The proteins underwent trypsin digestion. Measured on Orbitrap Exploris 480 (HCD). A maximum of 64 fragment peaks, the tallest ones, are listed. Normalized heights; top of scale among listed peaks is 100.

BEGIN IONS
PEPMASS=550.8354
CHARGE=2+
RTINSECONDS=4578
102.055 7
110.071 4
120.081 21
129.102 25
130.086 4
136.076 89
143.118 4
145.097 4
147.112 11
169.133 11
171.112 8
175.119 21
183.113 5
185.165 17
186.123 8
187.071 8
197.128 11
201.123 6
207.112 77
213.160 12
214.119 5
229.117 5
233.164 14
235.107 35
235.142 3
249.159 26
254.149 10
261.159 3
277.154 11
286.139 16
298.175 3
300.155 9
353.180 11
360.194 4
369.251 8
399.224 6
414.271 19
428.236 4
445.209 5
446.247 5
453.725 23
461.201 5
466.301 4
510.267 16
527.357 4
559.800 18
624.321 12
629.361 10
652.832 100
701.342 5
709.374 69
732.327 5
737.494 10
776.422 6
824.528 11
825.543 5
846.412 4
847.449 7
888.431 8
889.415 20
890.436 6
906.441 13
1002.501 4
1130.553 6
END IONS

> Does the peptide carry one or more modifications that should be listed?
Modifications to report: none.

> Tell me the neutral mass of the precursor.
The neutral mass is 1099.656 Da, from (m/z − 1.00728) × 2.

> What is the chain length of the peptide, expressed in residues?
Its length is 10 residues.

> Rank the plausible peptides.
LYSPLIPAVK
Assignment confidence: 0.90

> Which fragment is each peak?
129.102	y1-H2O
130.086	y1-NH3
136.076	Imm-Y
147.112	y1
249.159	a2
277.154	b2
298.175	int(SPL)
369.251	y7 2+
414.271	y4
527.357	y5
737.494	y7
824.528	y8

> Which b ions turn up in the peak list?
b2.